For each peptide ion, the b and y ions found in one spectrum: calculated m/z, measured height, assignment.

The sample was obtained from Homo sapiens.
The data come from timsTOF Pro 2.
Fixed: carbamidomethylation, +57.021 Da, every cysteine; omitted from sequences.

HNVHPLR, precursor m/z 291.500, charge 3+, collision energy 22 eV
252.109 56 b(2)
261.661 13 y(4)^2
288.203 19 y(2)
351.178 16 b(3)
385.256 100 y(3)
488.236 11 b(4)
522.315 21 y(4)

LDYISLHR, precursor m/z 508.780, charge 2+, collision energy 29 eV
312.178 42 y(2)
392.182 28 b(3)
425.262 28 y(3)
512.294 100 y(4)
625.378 77 y(5)
788.441 62 y(6)
903.468 35 y(7)

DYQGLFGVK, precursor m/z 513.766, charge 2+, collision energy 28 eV
246.181 23 y(2)
279.098 24 b(2)
303.203 38 y(3)
407.156 27 b(3)
450.271 100 y(4)
464.178 14 b(4)
563.355 18 y(5)
577.262 40 b(5)
620.377 86 y(6)
748.435 57 y(7)
781.352 15 b(7)

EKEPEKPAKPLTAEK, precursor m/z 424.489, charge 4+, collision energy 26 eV
258.145 35 b(2)
276.155 27 y(2)
329.692 40 y(6)^2
347.193 12 y(3)
371.193 26 b(6)^2
387.187 24 b(3)
448.240 100 y(4)
477.785 24 y(9)^2
484.240 29 b(4)
541.832 31 y(10)^2
561.324 61 y(5)
613.283 29 b(5)
654.880 31 y(12)^2
658.377 47 y(6)
710.396 24 b(13)^2
719.401 24 y(13)^2
786.472 23 y(7)
857.509 16 y(8)
909.468 28 b(8)
954.562 19 y(9)

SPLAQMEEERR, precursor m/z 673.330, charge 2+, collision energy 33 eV
298.176 55 b(3)
331.220 100 y(2)
369.213 23 b(4)
460.263 29 y(3)
497.272 77 b(5)
589.305 58 y(4)
628.312 61 b(6)
718.348 25 y(5)
757.355 26 b(7)
849.388 40 y(6)
886.398 44 b(8)
977.447 54 y(7)
1015.440 48 b(9)
1048.484 69 y(8)
1161.568 58 y(9)
1171.541 53 b(10)

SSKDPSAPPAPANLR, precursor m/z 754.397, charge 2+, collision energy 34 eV
418.193 60 b(4)
570.336 65 y(5)
602.278 27 b(6)
641.373 52 y(6)
673.315 52 b(7)
738.426 29 y(7)
770.368 6 b(8)
835.478 100 y(8)
906.516 22 y(9)
938.458 6 b(10)
993.548 30 y(10)
1090.600 26 y(11)
1205.627 16 y(12)

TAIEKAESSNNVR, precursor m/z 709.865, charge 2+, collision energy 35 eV
286.176 79 b(3)
415.219 28 b(4)
543.314 91 b(5)
589.305 100 y(5)
614.351 65 b(6)
676.337 99 y(6)
805.380 61 y(7)
830.425 61 b(8)
876.417 100 y(8)
1004.512 33 y(9)

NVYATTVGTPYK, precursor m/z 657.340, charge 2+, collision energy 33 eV
377.182 35 b(3)
407.229 53 y(3)
448.219 42 b(4)
508.277 11 y(4)
549.267 56 b(5)
565.298 50 y(5)
650.314 55 b(6)
664.366 59 y(6)
749.383 20 b(7)
765.414 100 y(7)
806.404 15 b(8)
866.462 35 y(8)
937.499 39 y(9)
1100.562 45 y(10)

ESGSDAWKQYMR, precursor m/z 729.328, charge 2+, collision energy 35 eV
469.223 40 y(3)
476.162 95 b(5)
547.199 60 b(6)
597.281 91 y(4)
725.376 100 y(5)
733.279 64 b(7)
861.374 48 b(8)
911.456 67 y(6)
982.493 35 y(7)
989.432 40 b(9)
1097.520 34 y(8)
1184.552 47 y(9)
1283.536 27 b(11)
1328.605 31 y(11)

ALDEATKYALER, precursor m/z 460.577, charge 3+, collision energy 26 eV
304.162 14 y(2)
390.224 24 y(6)^2
417.246 38 y(3)
440.748 51 y(7)^2
476.267 48 y(8)^2
488.283 51 y(4)
500.235 31 b(5)
540.788 35 y(9)^2
598.301 100 y(10)^2
603.306 54 b(11)^2
651.346 21 y(5)
654.843 31 y(11)^2
729.378 28 b(7)
779.441 12 y(6)
880.489 57 y(7)
951.526 42 y(8)
1080.568 14 y(9)
1195.595 13 y(10)

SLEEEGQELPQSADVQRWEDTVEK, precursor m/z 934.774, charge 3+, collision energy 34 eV
330.166 10 b(3)
459.209 28 b(4)
476.271 10 y(4)
588.251 58 b(5)
591.298 46 y(5)
595.794 70 y(9)^2
645.273 55 b(6)
645.328 45 y(10)^2
702.841 47 y(11)^2
720.341 50 y(6)
738.360 66 y(12)^2
773.331 56 b(7)
781.876 50 y(13)^2
894.432 74 y(15)^2
902.374 50 b(8)
950.974 79 y(16)^2
1015.458 47 b(9)
1015.495 96 y(17)^2
1079.524 73 y(18)^2
1108.035 100 y(19)^2
1172.556 60 y(20)^2
1237.078 61 y(21)^2
1264.083 76 b(22)^2
1301.599 50 y(22)^2
1328.604 42 b(23)^2

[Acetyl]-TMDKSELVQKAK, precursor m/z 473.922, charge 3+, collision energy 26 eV
343.732 27 y(6)^2
346.245 23 y(3)
408.253 27 y(7)^2
451.769 15 y(8)^2
473.731 26 b(8)^2
474.303 46 y(4)
515.816 20 y(9)^2
518.228 8 b(4)
573.330 46 y(10)^2
573.372 85 y(5)
605.260 8 b(5)
638.850 100 y(11)^2
686.456 39 y(6)
734.303 42 b(6)
815.499 20 y(7)
847.387 11 b(7)
902.531 48 y(8)
946.455 7 b(8)
1145.652 11 y(10)